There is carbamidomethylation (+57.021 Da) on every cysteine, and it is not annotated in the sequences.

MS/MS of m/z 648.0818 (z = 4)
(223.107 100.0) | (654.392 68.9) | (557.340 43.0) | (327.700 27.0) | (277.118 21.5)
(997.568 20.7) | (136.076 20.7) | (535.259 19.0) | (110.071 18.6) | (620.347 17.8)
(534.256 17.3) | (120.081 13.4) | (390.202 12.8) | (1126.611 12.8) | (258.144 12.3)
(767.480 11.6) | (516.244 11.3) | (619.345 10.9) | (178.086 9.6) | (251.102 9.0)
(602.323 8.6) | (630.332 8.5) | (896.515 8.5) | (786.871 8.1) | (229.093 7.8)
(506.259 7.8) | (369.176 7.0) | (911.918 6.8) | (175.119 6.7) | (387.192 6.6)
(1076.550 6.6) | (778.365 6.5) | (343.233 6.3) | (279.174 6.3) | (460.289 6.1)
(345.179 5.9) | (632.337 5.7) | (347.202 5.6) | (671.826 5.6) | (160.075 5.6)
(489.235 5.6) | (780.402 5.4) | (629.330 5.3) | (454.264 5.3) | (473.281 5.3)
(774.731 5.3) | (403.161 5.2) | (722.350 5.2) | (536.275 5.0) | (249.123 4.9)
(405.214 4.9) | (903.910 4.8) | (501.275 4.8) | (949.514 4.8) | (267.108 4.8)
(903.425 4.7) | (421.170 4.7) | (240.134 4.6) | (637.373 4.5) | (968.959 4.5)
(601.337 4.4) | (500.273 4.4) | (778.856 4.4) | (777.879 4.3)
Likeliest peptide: SYNNNVDHLGIVHETELPPLTAR - 99%
Modified residues: none
Molecular formula: C113H177N33O37
Matched intensity: 55%
Bonds covered: 12 of 22
Stretches of unproven order: S1-Y2, N3-V6, D7-V12, T21-A22
Fragment ions: 110.071 imm(H); 136.076 imm(Y); 175.119 y1; 223.107 a2; 229.093 int. NN; 251.102 b2; 267.108 int. HE; 279.174 y5²⁺; 327.700 y6²⁺; 347.202 y3; 460.289 y4; 557.340 y5; 632.337 y11²⁺; 637.373 y6-NH3; 654.392 y6; 767.480 y7; 780.402 y21³⁺; 896.515 y8; 911.918 b16²⁺; 949.514 y17²⁺; 997.568 y9; 1126.611 y10

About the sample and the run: This sample is of Homo sapiens origin. Protein cleavage by trypsin. Fragmentation used: HCD.